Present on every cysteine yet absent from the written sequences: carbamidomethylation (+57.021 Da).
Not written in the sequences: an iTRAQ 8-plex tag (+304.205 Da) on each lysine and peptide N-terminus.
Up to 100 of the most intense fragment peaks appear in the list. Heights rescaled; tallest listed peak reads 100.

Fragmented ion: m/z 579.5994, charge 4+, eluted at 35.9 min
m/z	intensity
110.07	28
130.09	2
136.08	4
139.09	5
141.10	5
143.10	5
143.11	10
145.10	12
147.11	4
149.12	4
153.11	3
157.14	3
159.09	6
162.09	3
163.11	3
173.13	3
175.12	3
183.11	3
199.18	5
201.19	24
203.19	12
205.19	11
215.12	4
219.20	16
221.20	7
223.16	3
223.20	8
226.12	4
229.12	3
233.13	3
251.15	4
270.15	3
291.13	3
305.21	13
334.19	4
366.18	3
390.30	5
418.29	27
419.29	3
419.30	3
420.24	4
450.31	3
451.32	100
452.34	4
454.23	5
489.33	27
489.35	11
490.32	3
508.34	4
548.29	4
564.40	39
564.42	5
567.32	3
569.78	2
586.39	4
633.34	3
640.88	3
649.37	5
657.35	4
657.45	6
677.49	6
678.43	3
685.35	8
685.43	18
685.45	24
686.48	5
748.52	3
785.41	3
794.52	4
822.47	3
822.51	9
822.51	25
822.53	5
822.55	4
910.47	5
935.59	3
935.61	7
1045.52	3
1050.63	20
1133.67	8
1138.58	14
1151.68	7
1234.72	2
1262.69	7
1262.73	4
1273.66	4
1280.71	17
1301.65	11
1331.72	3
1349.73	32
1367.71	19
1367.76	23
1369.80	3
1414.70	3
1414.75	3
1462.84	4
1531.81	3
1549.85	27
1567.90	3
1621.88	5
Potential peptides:
- IAPVHIDTESISALIK (0.99)
Modified residues: only the fixed ones | Molecular formula: C91[13C]14H179N25[15N]2O30 | Calculated monoisotopic mass: 2314.3722 Da | Mass error: -1.6 ppm | Backbone bonds with an ion: 14 of 15 | From protein: PDS5 cohesin associated factor B (PDS5B, A0ABI7ZZU5) | Location: 608-623 | Organism: Felis catus | Precursor neutral mass: 2314.368 Da
Fragment matches: 451.32 = y1 | 564.40 = y2 | 1349.73 = b10-18 | 110.07 = imm(H) | 418.29 = b1 | 1549.85 = b12-18 | 489.33 = b2 | 822.51 = b5 | 685.45 = b4 | 1367.76 = b10 | 1050.63 = b7 | 1280.71 = b9 | 305.21 = tag ion | 1133.67 = b8-18 | 1262.69 = b9-18 | 1151.68 = b8 | 935.61 = b6 | 677.49 = y3 | 390.30 = a1 | 794.52 = a5 | 586.39 = b3 | 1462.84 = b11-18 | 748.52 = y4 | 366.18 = int(HID) | 229.12 = int(ID)
Probably co-isolated: DGAHPQLDYILLNIK [z=4] - 685.35 = b4 | 910.47 = b6 | 1138.58 = b8 | 1301.65 = b9

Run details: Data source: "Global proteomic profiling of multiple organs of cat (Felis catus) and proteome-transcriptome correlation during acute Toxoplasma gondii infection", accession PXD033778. Origin (species): Felis catus. Sample conditions: time: 7 days post-infection. The enzyme used for digestion was trypsin. The measurements were made on TripleTOF 5600.